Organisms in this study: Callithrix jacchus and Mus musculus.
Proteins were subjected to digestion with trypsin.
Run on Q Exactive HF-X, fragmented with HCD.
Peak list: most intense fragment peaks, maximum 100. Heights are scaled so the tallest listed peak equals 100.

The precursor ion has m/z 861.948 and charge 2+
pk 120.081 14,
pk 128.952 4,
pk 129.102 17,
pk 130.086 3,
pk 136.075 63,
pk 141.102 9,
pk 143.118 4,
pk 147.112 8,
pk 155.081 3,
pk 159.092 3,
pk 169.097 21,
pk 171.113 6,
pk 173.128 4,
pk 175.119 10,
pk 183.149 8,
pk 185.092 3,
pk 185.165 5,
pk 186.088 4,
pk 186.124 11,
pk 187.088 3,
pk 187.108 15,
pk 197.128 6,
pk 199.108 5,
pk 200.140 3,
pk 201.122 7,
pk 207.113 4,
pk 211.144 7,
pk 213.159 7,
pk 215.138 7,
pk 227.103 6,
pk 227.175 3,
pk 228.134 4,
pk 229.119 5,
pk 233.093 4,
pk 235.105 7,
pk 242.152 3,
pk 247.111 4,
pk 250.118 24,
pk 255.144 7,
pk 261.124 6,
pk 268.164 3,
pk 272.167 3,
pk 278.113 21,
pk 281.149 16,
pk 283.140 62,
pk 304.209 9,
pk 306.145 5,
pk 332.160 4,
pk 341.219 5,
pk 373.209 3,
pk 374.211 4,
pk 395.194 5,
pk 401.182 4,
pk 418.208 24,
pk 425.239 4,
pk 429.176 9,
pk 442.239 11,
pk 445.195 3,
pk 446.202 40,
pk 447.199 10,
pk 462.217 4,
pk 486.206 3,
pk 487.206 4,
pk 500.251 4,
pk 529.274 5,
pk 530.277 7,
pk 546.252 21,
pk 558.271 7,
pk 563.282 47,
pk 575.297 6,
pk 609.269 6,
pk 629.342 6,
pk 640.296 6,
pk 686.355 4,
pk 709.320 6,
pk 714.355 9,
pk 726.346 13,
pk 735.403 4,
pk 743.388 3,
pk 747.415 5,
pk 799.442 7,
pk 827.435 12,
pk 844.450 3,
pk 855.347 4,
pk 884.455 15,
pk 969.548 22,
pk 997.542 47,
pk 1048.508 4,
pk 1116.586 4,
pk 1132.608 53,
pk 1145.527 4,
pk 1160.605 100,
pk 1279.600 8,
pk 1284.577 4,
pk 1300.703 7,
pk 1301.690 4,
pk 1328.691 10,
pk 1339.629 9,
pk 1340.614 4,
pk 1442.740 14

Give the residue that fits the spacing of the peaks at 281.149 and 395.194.
Between the peaks lies a gap of 114.045, matching asparagine (N), for which the residue mass is 114.043.

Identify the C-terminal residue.
Valine, written V.

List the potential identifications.
GRLDSGQLGLYPANYV
Estimated probability: 0.99
Alternative assignments: nothing close

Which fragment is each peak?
[(281.149, "y_2"), (395.194, "y_3"), (563.282, "y_5"), (726.346, "y_6"), (442.239, "b_4"), (529.274, "b_5"), (714.355, "b_7"), (827.435, "b_8"), (884.455, "b_9"), (997.542, "b_10"), (1160.605, "b_11"), (629.342, "b_12++"), (1328.691, "b_13"), (1442.740, "b_14"), (546.252, "y_5-NH3"), (709.320, "y_6-NH3"), (686.355, "a_7"), (799.442, "a_8"), (969.548, "a_10"), (1132.608, "a_11"), (1300.703, "a_13"), (283.140, "int(PAN)"), (332.160, "int(YPA)"), (446.202, "int(YPAN)"), (136.075, "immonium Y")]